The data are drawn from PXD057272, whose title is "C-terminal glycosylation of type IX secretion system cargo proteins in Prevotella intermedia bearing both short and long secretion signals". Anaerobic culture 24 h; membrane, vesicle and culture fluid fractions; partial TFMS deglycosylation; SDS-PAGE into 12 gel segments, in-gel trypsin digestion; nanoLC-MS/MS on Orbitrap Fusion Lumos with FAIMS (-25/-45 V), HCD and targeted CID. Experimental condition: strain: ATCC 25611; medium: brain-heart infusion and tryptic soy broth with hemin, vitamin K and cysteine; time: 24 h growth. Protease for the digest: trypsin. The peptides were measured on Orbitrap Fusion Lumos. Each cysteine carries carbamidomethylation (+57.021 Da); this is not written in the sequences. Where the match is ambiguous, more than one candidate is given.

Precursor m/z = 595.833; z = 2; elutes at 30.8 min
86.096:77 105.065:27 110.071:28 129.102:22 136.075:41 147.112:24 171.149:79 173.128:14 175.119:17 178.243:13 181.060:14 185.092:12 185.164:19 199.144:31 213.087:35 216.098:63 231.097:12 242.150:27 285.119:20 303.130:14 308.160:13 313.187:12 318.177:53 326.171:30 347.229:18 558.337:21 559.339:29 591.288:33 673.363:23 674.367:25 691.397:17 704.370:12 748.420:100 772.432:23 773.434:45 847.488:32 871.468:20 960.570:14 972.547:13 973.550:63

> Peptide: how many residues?
12 residues long.

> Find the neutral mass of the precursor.
Result 1189.651 Da; calc: (m/z − 1.00728) × 2.

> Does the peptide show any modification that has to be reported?
No, nothing to report.

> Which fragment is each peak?
86.096 imm L/I, 129.102 y1-H2O, 147.112 y1, 213.087 b2-H2O, 231.097 b2, 303.130 int(GSTG), 326.171 b3-H2O, 347.229 y3, 674.367 y7-NH3, 691.397 y7, 748.420 y8, 847.488 y9, 960.570 y10

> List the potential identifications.
  ETLVGSTGVTVK (99%)

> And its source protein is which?
Cleaved adhesin domain-containing protein (PIOMA14_II_0220, A0A0T7ANW0), residues 263 to 274 (shared; other genes: 8).

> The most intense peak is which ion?
m/z 748.420 is y8: the last 8 residues (GSTGVTVK), charge 1+.

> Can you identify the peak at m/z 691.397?
m/z 691.397 is assigned as y7, that is, the last 7 residues (STGVTVK), charge 1+.